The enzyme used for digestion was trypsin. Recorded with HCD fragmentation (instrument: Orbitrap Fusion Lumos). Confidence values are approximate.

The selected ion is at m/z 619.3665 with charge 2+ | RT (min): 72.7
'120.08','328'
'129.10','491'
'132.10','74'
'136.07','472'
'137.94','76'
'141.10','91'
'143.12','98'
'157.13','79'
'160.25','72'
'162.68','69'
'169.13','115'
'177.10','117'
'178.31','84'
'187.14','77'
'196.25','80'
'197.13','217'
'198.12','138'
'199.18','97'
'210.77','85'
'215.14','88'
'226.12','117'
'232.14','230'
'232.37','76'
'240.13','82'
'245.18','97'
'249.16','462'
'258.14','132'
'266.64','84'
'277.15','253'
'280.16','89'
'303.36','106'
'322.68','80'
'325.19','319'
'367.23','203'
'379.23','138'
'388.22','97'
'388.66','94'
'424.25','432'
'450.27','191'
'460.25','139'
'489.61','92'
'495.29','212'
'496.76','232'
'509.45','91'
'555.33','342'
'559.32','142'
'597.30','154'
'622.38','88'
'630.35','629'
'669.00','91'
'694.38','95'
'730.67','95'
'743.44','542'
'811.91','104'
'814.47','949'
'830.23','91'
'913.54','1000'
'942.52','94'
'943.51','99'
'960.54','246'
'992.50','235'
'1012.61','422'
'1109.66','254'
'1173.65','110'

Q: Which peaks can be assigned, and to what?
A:
m/z 232.14: y2
m/z 460.25: y4
m/z 559.32: y5
m/z 630.35: y6
m/z 743.44: y7
m/z 814.47: y8
m/z 913.54: y9
m/z 1012.61: y10
m/z 1109.66: y11
m/z 555.33: y11++
m/z 226.12: b2
m/z 325.19: b3
m/z 424.25: b4
m/z 495.29: b5
m/z 198.12: a2
m/z 169.13: PV-CO internal
m/z 197.13: PV internal
m/z 367.23: PVVA internal

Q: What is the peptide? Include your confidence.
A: [Carbamidomethyl]-APVVAIAVLDGR [fairly high]

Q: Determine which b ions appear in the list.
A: b2, b3, b4 and b5.

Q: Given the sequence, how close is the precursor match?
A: Error in ppm: -0.5 (calculated m/z 619.3668).